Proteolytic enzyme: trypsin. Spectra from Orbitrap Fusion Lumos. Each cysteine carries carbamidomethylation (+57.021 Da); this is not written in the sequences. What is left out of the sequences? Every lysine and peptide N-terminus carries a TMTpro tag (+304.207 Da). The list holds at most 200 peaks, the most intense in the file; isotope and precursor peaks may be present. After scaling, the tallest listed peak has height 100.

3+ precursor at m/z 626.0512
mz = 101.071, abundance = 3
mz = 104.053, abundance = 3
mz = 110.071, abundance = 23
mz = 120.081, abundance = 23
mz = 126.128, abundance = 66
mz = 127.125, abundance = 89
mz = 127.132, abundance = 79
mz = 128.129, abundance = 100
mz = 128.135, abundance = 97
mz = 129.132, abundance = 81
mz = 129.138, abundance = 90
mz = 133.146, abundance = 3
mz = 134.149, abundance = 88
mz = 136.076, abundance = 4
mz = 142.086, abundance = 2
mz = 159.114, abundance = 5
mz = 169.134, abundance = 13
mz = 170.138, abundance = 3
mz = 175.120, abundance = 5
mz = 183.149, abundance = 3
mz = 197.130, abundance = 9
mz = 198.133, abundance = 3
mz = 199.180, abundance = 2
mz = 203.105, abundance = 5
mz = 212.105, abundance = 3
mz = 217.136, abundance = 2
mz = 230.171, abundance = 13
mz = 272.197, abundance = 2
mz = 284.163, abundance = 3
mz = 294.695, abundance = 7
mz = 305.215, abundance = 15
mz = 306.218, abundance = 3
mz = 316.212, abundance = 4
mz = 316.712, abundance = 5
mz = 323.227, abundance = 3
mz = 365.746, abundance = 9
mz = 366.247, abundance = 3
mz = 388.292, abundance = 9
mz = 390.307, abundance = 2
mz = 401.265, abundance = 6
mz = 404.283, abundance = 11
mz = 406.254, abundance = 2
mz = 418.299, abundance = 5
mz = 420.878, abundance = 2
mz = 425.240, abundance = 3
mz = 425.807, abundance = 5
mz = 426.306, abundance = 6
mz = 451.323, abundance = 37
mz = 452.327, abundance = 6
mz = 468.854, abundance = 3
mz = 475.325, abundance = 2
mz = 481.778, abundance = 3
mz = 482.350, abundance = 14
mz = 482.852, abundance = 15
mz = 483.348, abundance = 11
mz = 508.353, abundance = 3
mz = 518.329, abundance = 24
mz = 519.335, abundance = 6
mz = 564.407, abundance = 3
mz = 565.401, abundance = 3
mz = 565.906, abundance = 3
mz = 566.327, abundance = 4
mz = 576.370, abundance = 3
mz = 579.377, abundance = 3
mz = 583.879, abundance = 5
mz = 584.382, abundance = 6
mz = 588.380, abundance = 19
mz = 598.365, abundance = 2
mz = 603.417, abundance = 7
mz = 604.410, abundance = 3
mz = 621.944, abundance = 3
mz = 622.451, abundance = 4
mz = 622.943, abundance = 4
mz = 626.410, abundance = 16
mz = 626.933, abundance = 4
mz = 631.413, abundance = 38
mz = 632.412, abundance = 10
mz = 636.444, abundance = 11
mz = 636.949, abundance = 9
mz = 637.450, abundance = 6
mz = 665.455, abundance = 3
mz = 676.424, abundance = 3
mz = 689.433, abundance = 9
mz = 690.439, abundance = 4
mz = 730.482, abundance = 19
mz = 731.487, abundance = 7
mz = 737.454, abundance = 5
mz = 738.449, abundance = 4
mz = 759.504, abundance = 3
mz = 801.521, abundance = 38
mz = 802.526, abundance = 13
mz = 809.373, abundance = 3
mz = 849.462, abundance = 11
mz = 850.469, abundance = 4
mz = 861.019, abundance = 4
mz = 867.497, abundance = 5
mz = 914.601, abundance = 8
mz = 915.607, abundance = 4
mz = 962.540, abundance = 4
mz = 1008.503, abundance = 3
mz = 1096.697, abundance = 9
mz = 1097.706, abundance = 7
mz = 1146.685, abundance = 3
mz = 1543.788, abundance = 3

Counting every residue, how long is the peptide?
11 residues.

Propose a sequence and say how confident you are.
VNLVAILCTHK (0.99)

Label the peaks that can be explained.
reporter 128.129 | reporter 128.135 | reporter 129.138 | reporter 127.125 | reporter 134.149 | reporter 129.132 | reporter 127.132 | reporter 126.128 | b5 801.521 | b3 631.413 | y1 451.323 | b2 518.329 | immonium H 110.071 | y2 588.380 | b4 730.482 | tag ion 305.215 | b5 13C 802.526 | y4 849.462 | b1 404.283 | b3 13C 632.412 | y3 689.433 | b6 914.601 | y2(2+) 294.695 | a3 603.417 | b4 13C 731.487 | y1 13C 452.327 | b2 13C 519.335 | y5 962.540 | y3 13C 690.439 | y4 13C 850.469 | b6 13C 915.607 | y4(2+) 425.240 | reporter 133.146 | y7 1146.685 | y5(2+) 481.778 | tag ion 13C 306.218

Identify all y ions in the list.
y1, y2, y3, y4, y5 and y7.

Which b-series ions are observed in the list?
b1, b2, b3, b4, b5 and b6.

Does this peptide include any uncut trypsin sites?
Missed sites: 0.

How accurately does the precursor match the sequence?
Error +3.0 ppm vs. calculated m/z 626.0493.